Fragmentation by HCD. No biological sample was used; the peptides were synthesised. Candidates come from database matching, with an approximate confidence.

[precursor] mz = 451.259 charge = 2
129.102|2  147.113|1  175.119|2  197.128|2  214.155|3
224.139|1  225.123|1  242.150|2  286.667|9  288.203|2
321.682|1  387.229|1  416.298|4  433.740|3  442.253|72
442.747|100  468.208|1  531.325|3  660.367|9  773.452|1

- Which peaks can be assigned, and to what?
  p-NH3^2	442.747
p-H2O^2	442.253
y5	660.367
y3	416.298
y4	531.325
a2	214.155
y1	175.119
b2	242.150
y2	288.203
y6^2	387.229
y5-H2O^2	321.682
y6	773.452
b2-NH3	225.123
b4-H2O	468.208
b2-H2O	224.139

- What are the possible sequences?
  - QLEDKLR (99%)